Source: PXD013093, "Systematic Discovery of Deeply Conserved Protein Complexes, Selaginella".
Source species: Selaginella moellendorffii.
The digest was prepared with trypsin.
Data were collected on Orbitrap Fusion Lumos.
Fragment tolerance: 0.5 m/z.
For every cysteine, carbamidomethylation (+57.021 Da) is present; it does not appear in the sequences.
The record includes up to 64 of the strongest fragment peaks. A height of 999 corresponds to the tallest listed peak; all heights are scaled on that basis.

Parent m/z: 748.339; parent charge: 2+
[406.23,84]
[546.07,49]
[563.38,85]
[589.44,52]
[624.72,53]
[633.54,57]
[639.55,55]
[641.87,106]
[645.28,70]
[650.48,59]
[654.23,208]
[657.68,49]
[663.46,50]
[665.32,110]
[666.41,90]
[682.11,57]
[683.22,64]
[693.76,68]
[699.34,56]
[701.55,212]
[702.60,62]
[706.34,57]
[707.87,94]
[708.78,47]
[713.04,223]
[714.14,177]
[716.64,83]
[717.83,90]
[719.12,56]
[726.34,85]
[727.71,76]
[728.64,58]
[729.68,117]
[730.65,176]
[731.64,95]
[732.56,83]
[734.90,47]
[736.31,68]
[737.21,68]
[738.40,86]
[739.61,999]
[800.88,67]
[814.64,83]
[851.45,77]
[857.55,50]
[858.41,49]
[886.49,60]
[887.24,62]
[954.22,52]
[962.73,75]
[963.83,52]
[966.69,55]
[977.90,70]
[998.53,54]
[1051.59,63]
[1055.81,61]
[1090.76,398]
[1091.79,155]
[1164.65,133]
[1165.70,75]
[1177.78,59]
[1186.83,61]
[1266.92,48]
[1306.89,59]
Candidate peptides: {"(+42.01)-M(+15.99)ESPFNSEALQGK": "firm, 99%"}
Elemental formula: C63H98N16O24S
Intensity explained: 40%
Bond coverage: 8 of 12
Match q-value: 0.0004
Order not fixed by the main ion series: P4-F5, E8-A9, Q11-K13
Peak identities: y7 at 732.56, y10 at 1090.76, y10++ at 546.07, y11 at 1177.78, y11++ at 589.44, y12 at 1306.89, y12++ at 654.23, b3 at 406.23, b5 at 650.48, b7 at 851.45, b9 at 1051.59, b10 at 1164.65, precursor-H2O++ at 739.61, y10 M+1 at 1091.79, b10 M+1 at 1165.70